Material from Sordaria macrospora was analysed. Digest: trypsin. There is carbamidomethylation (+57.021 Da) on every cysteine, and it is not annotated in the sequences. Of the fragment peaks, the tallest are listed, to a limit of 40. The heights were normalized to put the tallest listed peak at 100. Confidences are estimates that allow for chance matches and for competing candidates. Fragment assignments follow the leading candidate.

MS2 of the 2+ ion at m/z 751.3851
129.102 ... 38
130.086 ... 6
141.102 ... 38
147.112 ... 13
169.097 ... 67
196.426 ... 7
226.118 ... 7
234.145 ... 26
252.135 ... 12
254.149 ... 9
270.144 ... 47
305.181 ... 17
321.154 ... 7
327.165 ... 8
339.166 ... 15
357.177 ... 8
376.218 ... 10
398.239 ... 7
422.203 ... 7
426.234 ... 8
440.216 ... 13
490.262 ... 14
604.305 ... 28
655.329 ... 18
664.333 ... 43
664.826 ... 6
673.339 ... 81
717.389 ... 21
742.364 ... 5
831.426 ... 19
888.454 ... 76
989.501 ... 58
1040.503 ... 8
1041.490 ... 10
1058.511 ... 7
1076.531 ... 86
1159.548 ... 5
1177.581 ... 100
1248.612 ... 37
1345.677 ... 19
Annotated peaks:
| m/z | ion |
|---|---|
| 147.112 | y1 +K |
| 234.145 | y2 +S |
| 305.181 | y3 +A |
| 376.218 | y4 +A |
| 490.262 | y5 +N |
| 604.305 | y6 +N |
| 717.389 | y7 +L |
| 831.426 | y8 +N |
| 888.454 | y9 +G |
| 989.501 | y10 +T |
| 1076.531 | y11 +S |
| 1177.581 | y12 +T |
| 1248.612 | y13 +A |
| 1345.677 | y14 +P |
| 673.339 | y14(2+) |
| 254.149 | b3 +GVP |
| 426.234 | b5 +AT |
| 130.086 | y1-17 |
| 664.333 | y14-18(2+) |
| 664.826 | y14-17(2+) |
| 129.102 | a2 |
| 398.239 | a5 |
| 141.102 | int(PA-28) |
| 169.097 | int(PA) |
| 252.135 | int(PAT-18) |
| 270.144 | int(PAT) |
| 357.177 | int(PATS) |
Proposed sequence: GVPATSTGNLNNAASK (0.99)
Mods: none; Precursor error: +1.6 ppm; Backbone bonds with an ion: 14 of 15; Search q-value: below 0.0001; Protein: Cytochrome b-c1 complex subunit 2, mitochondrial (SMACR_07797, A0A8S8ZML6); Taxon: Sordaria macrospora; Measured neutral mass: 1500.756 Da